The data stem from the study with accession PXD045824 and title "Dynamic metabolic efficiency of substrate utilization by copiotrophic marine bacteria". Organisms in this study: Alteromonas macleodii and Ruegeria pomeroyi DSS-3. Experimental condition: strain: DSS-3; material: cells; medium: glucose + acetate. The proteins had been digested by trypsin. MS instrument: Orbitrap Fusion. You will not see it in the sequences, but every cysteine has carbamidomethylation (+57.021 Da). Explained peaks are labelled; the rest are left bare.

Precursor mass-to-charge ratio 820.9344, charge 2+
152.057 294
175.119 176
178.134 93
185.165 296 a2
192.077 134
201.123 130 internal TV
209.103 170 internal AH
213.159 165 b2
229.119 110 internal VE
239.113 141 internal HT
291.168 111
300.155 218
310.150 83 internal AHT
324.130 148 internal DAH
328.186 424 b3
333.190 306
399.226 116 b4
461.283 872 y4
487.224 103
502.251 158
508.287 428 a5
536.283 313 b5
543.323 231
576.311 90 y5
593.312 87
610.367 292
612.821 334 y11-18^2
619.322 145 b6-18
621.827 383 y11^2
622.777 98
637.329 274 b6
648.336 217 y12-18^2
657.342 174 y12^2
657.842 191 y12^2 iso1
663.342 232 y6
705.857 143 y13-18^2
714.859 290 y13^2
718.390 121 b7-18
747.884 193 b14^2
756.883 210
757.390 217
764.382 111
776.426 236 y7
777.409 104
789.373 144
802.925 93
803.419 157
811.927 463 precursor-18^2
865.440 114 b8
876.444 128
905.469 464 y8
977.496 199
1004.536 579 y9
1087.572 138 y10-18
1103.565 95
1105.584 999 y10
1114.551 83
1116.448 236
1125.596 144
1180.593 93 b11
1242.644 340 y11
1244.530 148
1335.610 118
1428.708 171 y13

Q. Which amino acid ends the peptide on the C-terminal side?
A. Lysine, i.e. K.

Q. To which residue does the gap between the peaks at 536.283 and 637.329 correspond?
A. Gap 101.046: threonine (T), residue mass 101.048.

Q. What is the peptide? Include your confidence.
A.
#1 LVDAHTVELSDGTRK - secure

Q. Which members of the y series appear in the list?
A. y4, y5, y6, y7, y8, y9, y10, y11, y12 and y13.

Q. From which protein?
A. Glutathione reductase (gor, Q5LTT4, Ruegeria pomeroyi), residues 117 to 131.